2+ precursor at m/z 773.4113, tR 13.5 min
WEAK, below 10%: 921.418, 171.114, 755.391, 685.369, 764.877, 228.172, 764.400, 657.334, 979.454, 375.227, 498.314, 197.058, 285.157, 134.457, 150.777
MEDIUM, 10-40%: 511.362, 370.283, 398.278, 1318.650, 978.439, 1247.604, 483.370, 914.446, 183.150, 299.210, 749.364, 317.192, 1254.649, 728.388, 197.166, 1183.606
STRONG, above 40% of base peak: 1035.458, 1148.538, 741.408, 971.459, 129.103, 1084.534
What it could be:
#1 KVAVIGGGDVAM[+15.9949]DAAR (0.99)
Mods: oxidation on M12; Formula: C64H112N20O22S; Intensity explained: 73%; From protein: Dihydroprymidine dehydrogenase domain II, 4Fe-4S cluster (DEACI_4127, A0A8S0WRH5); Position in protein: 382-397
What each peak is: 317.192 y(3), 749.364 y(7), 921.418 y(9), 978.439 y(10), 1035.458 y(11), 1148.538 y(12), 1247.604 y(13), 1318.650 y(14), 228.172 b(2), 299.210 b(3), 398.278 b(4), 511.362 b(5), 685.369 y(7)-CH4SO, 971.459 y(11)-CH4SO, 1183.606 y(13)-CH4SO, 1254.649 y(14)-CH4SO, 370.283 a(4), 483.370 a(5), 741.408 parent-CH4SO++, 764.400 parent-H2O++, 171.114 int VA, 285.157 int IGGG

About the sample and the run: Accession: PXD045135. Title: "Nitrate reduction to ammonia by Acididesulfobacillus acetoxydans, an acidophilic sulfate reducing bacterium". The analysed material came from Acididesulfobacillus acetoxydans. Sample conditions: strain: DSM 29876; material: cells; medium: anoxic basal medium with glycerol and yeast extract; time: mid-exponential phase; treatment: sulfate as electron acceptor (20 mM sulfate). Enzymatic digestion was performed using trypsin. Run on Orbitrap Exploris 480, fragmented with HCD.